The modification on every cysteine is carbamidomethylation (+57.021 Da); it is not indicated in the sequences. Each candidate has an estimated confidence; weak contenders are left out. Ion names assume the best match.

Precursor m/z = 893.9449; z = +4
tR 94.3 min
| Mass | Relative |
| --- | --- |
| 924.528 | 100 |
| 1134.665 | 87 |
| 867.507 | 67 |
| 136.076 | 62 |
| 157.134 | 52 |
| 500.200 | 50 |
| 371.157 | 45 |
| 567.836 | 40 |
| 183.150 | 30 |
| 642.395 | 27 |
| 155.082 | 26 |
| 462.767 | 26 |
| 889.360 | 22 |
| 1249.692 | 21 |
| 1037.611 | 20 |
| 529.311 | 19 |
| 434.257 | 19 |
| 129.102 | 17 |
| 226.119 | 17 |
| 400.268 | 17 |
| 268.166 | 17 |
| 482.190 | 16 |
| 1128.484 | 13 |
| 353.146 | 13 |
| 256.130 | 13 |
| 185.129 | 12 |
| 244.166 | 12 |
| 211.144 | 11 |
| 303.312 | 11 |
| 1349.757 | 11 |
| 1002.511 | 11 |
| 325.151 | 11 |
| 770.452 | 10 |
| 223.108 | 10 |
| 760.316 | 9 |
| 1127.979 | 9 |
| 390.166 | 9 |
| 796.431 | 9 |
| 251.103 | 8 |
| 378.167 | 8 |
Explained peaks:
129.102 → y1-H2O
136.076 → imm Y
155.082 → int PG
157.134 → a2
183.150 → int LP-CO
185.129 → b2
211.144 → int LP
223.108 → int SY-CO
226.119 → int PQ
244.166 → y2
251.103 → int SY
256.130 → int PGT
268.166 → int LPG
371.157 → int PGTD
378.167 → int YVD
390.166 → int EPY
400.268 → y3
434.257 → y7^2
462.767 → y8^2
500.200 → int PGTDE
529.311 → y4
567.836 → y10^2
642.395 → y5
770.452 → y6
867.507 → y7
924.528 → y8
1037.611 → y9
1134.665 → y10
1249.692 → y11
Likeliest peptide: ALPGTDEPYESSGNKEIDASYVDPLGPQIERPK [90%]
Monoisotopic mass: 3571.7318 Da; Backbone bonds with an ion: 11 of 32; Taxon: Mus musculus; Order not fixed by the main ion series: A1-L2, P3-V22, P32-K33

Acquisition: Derived from Mus musculus. Proteomic comparison of isolated lung alveolar type 2 cells from postnatal day 21 mice. Mice carry the surfactant protein C I73T knock-in mutation, with or without AT2-specific Emc3 deletion, and are compared with controls. The aim is to see how Emc3 loss changes the proteome altered by the mutation. The sample: strain: C57BL/6J; material: isolated lung alveolar type 2 cells; genotype: Sftpc I73T knock-in (I73T/CreERT). Digestion: trypsin. Precursors were fragmented using HCD; instrument: Q Exactive HF.